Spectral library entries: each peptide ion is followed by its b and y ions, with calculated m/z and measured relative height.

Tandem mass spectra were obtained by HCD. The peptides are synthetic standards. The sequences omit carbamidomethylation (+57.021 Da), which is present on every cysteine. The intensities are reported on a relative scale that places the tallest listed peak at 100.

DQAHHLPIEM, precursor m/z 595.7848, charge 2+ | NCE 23
150.058 8 y1
244.093 5 b2
279.101 12 y2
315.130 1 b3
351.670 2 b6^2
392.185 2 y3
400.196 9 b7^2
452.189 2 b4
456.738 22 b8^2
474.242 1 y8^2
489.238 25 y4
521.259 100 b9^2
538.271 4 y9^2
589.248 6 b5
602.322 3 y5
702.332 37 b6
739.381 1 y6
799.385 2 b7
876.440 2 y7
912.469 22 b8
947.477 3 y8
1041.511 6 b9

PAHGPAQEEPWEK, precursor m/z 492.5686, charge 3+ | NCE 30
147.113 63 y1
169.097 41 b2
266.137 10 b6^2
276.155 18 y2
280.147 15 y4^2
306.156 18 b3
330.167 41 b7^2
363.178 35 b4
394.688 17 b8^2
459.209 11 b9^2
460.230 12 b5
462.235 24 y3
531.267 34 b6
559.287 100 y4
600.775 15 b11^2
659.326 16 b7
665.297 12 b12^2
688.330 26 y5
788.369 18 b8
817.373 41 y6

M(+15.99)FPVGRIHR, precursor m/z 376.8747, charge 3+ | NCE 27
175.119 17 y1
295.111 3 b2
312.178 1 y2
319.696 4 y5^2
369.230 10 y6^2
417.756 100 y7^2
425.262 2 y3
491.291 10 y8^2
638.385 1 y5
817.439 3 b7

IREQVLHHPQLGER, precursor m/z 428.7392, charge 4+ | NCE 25
175.119 5 y1
264.150 7 b4^2
270.192 1 b2
304.162 1 y2
313.685 5 b5^2
325.170 3 y8^3
350.193 100 y6^2
361.183 23 y3
362.865 6 y9^3
395.888 2 y10^3
399.235 3 b3
413.563 12 b10^3
418.722 14 y7^2
438.574 1 y11^3
438.756 9 b7^2
451.258 1 b11^3
470.265 1 b12^3
474.267 37 y4
481.588 1 y12^3
487.252 44 y8^2
507.286 40 b8^2
513.279 1 b13^3
527.294 34 b4
533.622 11 y13^3
543.794 26 y9^2
555.812 1 b9^2
593.328 8 y10^2
602.326 12 y5
619.841 11 b10^2
626.362 27 b5
699.378 29 y6
739.446 6 b6
836.437 8 y7
876.505 36 b7

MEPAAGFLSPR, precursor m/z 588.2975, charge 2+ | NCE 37
175.119 10 y1
261.090 18 b2
272.172 10 y2
358.143 14 b3
359.204 13 y3
458.256 14 y9^2
472.288 21 y4
619.356 15 y5
676.378 58 y6
747.415 100 y7
818.452 83 y8
915.505 77 y9
1044.547 2 y10

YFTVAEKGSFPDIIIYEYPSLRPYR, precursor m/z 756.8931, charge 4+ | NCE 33
175.119 11 y1
311.139 24 b2
412.187 11 b3
420.219 4 b7^2
435.235 7 y3
444.756 7 y7^2
526.288 38 y8^2
582.292 2 b5
590.809 26 y9^2
671.819 5 b12^2
672.341 96 y10^2
728.883 100 y11^2
729.381 94 y18^3
772.079 7 y19^3
785.425 53 y12^2
815.093 3 y20^3
838.772 7 y21^3
839.430 9 b7
841.967 19 y13^2
888.505 6 y7
896.451 4 b8
896.463 4 b23^3
899.480 16 y14^2
905.478 11 y23^3
948.007 26 y15^2
954.501 3 y24^3
983.483 5 b9
1021.541 6 y16^2
1065.057 5 y17^2
1093.568 29 y18^2
1130.552 8 b10
1157.615 6 y19^2
1222.136 3 y20^2
1257.655 5 y21^2
1342.631 10 b12
1455.715 4 b13

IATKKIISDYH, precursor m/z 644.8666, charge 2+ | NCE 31
156.077 100 y1
185.128 8 b2
319.140 30 y2
521.199 12 y4
542.366 7 b5
552.806 16 y9^2
588.325 13 y10^2
634.283 13 y5
655.450 7 b6
747.367 14 y6
875.462 15 y7
970.593 15 b9

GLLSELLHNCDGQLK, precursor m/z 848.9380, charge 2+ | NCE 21
147.113 17 y1
260.197 25 y2
284.197 11 b3
371.229 11 b4
388.255 7 y3
445.277 67 y4
500.271 8 b5
599.306 10 y10^2
613.356 32 b6
663.827 17 y11^2
707.343 44 y12^2
719.343 30 b13^2
720.334 19 y6
726.440 31 b7
763.885 41 y13^2
775.885 19 b14^2
834.377 63 y7
863.499 50 b8
971.436 100 y8
977.541 17 b9
1084.520 47 y9
1197.604 17 y10
1252.599 61 b11
1413.679 16 y12
1437.679 24 b13
1550.763 22 b14